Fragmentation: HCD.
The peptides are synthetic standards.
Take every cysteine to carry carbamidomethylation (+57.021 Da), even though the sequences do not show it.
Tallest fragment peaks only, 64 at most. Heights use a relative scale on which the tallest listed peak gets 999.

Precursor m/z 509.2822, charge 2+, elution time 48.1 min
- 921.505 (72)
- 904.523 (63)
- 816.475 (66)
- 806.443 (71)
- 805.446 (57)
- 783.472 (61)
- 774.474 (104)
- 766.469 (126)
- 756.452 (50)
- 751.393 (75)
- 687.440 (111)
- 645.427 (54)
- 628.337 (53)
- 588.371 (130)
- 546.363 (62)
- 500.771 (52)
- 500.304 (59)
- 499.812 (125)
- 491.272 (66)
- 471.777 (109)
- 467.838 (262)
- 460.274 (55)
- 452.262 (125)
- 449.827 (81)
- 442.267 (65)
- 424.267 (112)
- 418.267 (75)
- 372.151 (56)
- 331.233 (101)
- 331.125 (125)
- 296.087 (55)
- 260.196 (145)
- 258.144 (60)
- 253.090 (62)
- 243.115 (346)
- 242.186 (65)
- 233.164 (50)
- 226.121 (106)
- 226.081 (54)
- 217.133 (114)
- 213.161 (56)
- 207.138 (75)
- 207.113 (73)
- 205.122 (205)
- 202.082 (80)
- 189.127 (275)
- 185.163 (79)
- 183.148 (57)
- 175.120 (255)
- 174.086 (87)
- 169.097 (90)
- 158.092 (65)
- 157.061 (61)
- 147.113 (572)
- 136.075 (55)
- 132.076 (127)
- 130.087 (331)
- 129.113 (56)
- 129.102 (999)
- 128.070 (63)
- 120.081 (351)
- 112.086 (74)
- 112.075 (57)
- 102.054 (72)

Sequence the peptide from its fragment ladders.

Precursor at m/z 509.2822 and 2+, hence neutral mass 1016.550 Da.

y-ion ladder, read starting at the C-terminus, from H2O plus a proton (19.018):
y1 147.113: +128.095 = K
y2 260.196: +113.083 = L/I
y3 331.233: +71.037 = A
y4 460.274: +129.041 = E
y5 588.371: +128.097 = K
y6 687.440: +99.069 = V
y7 816.475: +129.035 = E
Gap between the last y ion and the whole peptide (MH+): 201.08 = a mass that would fit N + S

b series, read from the N-terminus, starting from a proton (1.007):
b2 202.082: +201.075 = a mass that would fit N + S
b3 331.125: +129.043 = E

Partial sequence: <gap 201.075>EVKEALK. Any L could be I.

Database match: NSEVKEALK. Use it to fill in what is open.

NS accounts for the 201.075 gap (calc. 201.075).
Calculated mass 1016.550 Da; observed 1016.550 Da.

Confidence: almost certain
Fragment annotation:
* 129.102 = y1-H2O
* 147.113 = y1
* 130.087 = y1-NH3
* 260.196 = y2
* 588.371 = y5
* 331.125 = b3
* 452.262 = y8++
* 687.440 = y6
* 331.233 = y3
* 174.086 = a2
* 202.082 = b2
* 102.054 = imm E
* 816.475 = y7
* 442.267 = y4-H2O
* 242.186 = y2-H2O
* 460.274 = y4
* 500.771 = precursor-NH3++